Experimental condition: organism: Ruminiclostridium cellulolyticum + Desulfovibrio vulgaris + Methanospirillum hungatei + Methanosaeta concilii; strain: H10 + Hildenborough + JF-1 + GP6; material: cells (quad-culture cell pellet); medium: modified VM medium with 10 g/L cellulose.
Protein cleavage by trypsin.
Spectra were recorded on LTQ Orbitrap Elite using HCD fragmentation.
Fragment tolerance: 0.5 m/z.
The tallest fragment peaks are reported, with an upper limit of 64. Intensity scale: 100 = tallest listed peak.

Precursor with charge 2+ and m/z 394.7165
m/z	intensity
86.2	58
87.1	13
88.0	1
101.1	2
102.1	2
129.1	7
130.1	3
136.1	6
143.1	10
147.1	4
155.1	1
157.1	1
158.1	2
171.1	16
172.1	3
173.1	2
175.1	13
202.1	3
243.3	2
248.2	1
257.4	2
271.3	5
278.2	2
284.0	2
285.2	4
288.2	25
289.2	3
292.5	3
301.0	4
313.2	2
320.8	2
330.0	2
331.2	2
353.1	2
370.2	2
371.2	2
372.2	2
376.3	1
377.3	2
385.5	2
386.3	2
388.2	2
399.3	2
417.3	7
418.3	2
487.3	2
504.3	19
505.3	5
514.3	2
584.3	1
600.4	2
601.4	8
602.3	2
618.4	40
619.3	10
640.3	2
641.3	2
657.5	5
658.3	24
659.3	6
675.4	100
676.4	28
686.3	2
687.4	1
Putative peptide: LGNSEIR
Estimated probability: 0.99
Chemical formula: C32H57N11O12
Calculated mass: 787.4188 Da
Mass error: -0.5 ppm
Backbone bonds with an ion: 6 of 6
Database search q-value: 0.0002
From protein: DNA gyrase subunit B (gyrB, B8I3R7)
Precursor neutral mass: 787.418 Da
Residues the ladder does not order: none
Peak annotations:
* 175.1 = y1
* 288.2 = y2
* 417.3 = y3
* 504.3 = y4
* 618.4 = y5
* 675.4 = y6
* 171.1 = b2
* 285.2 = b3
* 372.2 = b4
* 158.1 = y1-NH3
* 271.3 = y2-NH3
* 399.3 = y3-H2O
* 601.4 = y5-NH3
* 658.3 = y6-NH3
* 143.1 = a2
* 418.3 = y3 isotope
* 505.3 = y4 isotope
* 602.3 = y5-NH3 isotope
* 619.3 = y5 isotope
* 659.3 = y6-NH3 isotope
* 676.4 = y6 isotope